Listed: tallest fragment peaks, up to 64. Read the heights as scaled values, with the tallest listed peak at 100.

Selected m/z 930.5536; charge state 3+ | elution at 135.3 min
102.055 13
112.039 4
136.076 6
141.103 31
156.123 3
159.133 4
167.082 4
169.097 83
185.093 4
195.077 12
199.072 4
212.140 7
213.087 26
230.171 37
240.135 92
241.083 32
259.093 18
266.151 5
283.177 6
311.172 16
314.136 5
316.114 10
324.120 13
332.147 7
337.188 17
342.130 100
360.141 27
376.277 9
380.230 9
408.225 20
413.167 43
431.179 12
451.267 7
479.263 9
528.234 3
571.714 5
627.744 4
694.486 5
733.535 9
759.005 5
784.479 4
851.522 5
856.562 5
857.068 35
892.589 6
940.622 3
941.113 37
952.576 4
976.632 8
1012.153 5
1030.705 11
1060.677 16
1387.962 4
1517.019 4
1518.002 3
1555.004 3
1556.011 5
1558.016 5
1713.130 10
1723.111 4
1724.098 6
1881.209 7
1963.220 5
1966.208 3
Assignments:
- 376.28: y1
- 733.54: y2
- 1030.71: y5
- 1387.96: y6
- 694.49: y6^2
- 1517.02: y7
- 759.01: y7^2
- 1713.13: y9
- 857.07: y9^2
- 892.59: y10^2
- 1881.21: y11
- 941.11: y11^2
- 976.63: y12^2
- 1012.15: y13^2
- 1060.68: y14^2
- 259.09: b2
- 360.14: b3
- 431.18: b4
- 528.23: b5
- 241.08: b2-H2O
- 342.13: b3-H2O
- 413.17: b4-H2O
- 102.06: a1
- 332.15: a3
- 141.10: int(AP-CO)
- 169.10: int(AP)
- 240.14: int(APA)
- 266.15: int(PAP)
- 311.17: int(APAA)
- 337.19: int(PAAP)
- 408.23: int(PAAPA)
- 479.26: int(PAAPAA)
- 784.48: int(PVEK[TMT6plex]T)
- 851.52: int(PAPVEK[TMT6plex])
- 230.17: tag ion
Best candidate: [Acetyl]-SETAPAAPAAPAPVEK[TMT6plex]TPVK[TMT6plex]K[TMT6plex]
Estimated probability: 99%
Other possibilities: none in contention
Mods: acetylation on the N-terminus, a TMT 6/10/11-plex tag on K16, a TMT 6/10/11-plex tag on K20 and a TMT 6/10/11-plex tag on K21
Molecular formula: C118[13C]12H216N27[15N]3O36
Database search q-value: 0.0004
Precursor neutral mass: 2788.639 Da
Residues the ladder does not order: S1-E2, P13-V14, T17-V19

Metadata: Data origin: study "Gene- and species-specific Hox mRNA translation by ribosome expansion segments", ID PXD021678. Species: Mus musculus. Experimental condition: strain: C3H/10T1/2; material: cell lysate; extract: 4xS1m aptamer RNA pulldown, RNase A eluate. The protease used was trypsin. Fragmentation by HCD; spectra measured on LTQ Orbitrap Elite.